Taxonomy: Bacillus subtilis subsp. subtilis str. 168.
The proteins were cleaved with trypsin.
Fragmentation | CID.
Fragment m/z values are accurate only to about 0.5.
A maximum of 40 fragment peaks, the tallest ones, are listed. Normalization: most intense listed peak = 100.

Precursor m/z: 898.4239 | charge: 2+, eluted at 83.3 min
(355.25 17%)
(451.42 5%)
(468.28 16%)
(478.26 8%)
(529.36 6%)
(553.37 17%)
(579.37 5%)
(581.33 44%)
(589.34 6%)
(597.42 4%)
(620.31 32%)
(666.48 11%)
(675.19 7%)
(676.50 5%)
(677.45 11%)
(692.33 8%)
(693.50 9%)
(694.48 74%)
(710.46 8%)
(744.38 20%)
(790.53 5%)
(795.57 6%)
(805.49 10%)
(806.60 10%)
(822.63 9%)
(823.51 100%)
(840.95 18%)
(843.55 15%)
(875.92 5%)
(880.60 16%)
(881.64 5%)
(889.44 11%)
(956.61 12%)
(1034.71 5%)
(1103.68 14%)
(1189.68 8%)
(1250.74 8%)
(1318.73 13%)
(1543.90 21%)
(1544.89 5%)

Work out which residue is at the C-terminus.
Histidine, written H.

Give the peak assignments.
478.26  y4
529.36  b6-NH3
589.34  y5-H2O
676.50  b7-NH3
693.50  b7
744.38  y6
790.53  y14^2+
823.51  b8-NH3
840.95  y15^2+
843.55  y7
889.44  precursor-H2O^2+
956.61  y8
1034.71  b10-H2O
1103.68  y9
1189.68  b11
1250.74  y10
1318.73  b12
1543.90  b14
1544.89  b14 M+1

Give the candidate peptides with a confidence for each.
- DTGGSQFFIVHEPQPH (0.99)